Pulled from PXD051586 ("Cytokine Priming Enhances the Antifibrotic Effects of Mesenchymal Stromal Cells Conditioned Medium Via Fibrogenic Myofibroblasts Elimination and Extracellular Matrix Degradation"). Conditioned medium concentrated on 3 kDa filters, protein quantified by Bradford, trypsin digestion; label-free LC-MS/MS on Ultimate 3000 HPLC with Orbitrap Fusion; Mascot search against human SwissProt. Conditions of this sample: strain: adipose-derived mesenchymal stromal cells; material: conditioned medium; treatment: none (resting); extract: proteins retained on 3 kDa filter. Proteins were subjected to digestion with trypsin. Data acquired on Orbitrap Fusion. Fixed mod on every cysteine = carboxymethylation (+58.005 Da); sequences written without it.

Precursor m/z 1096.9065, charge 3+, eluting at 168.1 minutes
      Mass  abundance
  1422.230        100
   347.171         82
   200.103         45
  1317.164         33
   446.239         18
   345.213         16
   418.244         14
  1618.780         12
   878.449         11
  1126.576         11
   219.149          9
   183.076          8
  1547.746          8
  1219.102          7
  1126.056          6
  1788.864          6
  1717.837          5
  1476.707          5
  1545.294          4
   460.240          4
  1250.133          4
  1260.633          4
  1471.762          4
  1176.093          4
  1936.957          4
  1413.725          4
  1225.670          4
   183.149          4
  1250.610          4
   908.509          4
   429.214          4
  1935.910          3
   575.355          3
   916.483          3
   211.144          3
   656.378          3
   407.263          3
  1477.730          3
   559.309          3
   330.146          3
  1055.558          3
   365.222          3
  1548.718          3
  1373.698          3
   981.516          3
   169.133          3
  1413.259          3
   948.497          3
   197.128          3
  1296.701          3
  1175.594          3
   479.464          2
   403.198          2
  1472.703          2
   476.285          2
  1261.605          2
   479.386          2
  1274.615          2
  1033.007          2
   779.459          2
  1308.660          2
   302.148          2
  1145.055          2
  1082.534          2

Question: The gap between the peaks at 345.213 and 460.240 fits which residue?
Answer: Observed 115.027, residue mass 115.027, matched to aspartate (D).

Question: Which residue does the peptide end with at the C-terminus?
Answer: Lysine, i.e. K.

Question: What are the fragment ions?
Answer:
- int(VP-CO), 169.13
- b2-NH3, 183.08
- int(PL-CO), 183.15
- int(VP), 197.13
- b2, 200.10
- int(PL), 211.14
- b3-NH3, 330.15
- y3, 345.21
- b3, 347.17
- int(VPLP), 407.26
- a4, 418.24
- b4-NH3, 429.21
- b4, 446.24
- y4, 460.24
- y5, 559.31
- b6, 656.38
- y28+++, 981.52
- y19++, 1033.01
- y20++, 1082.53
- y21++, 1126.06
- y22++, 1175.59
- y22++ 13C, 1176.09
- y23++, 1219.10
- y11, 1260.63
- y25-NH3++, 1308.66
- y25++, 1317.16
- y26++, 1373.70
- y27-H2O++, 1413.26
- y27-NH3++, 1413.73
- y27++, 1422.23
- y28++, 1471.76
- y13, 1476.71
- y29++, 1545.29
- y14, 1547.75
- y15, 1618.78
- y16, 1717.84
- y17, 1788.86

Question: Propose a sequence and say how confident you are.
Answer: AQFVPLPVSVSVEFAVAATDCIAKEVVDPTK - 99%